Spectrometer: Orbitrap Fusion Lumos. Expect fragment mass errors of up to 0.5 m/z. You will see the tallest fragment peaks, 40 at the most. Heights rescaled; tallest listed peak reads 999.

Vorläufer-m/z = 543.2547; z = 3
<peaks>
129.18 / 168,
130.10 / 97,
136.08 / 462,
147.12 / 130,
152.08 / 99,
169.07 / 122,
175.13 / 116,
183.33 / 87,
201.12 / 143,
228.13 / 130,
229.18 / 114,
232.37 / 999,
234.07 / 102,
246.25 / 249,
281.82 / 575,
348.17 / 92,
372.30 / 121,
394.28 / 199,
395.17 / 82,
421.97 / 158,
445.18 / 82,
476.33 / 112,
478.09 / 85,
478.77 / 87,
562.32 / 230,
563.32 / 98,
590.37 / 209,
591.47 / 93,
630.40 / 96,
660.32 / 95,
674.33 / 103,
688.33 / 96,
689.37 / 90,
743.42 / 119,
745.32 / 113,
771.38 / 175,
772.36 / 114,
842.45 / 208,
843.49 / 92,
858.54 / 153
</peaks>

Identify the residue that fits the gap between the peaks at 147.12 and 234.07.
Gap 86.95: serine (S), residue mass 87.03.

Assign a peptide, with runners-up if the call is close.
1. RAPS[+79.9663]PVVS[+79.9663]PTELSK 98%

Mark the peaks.
  246.25 b5-H3PO4 2+
  590.37 b6-H3PO4
  842.45 y8-H3PO4
  394.28 b7 2+ or b4-H3PO4
  129.18 a1 or y1-H2O
  147.12 y1
  228.13 b2
  372.30 y7-H3PO4 2+
  743.42 y7-H3PO4
  476.33 y4
  674.33 y6
  234.07 y2
  688.33 b6
  660.32 a6
  591.47 b6-H3PO4 iso1
  843.49 y8-H3PO4 iso1

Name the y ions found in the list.
y1, y2, y4 and y6.

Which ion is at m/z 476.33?
m/z 476.33: y4, the last 4 residues (ELSK), charge 1+.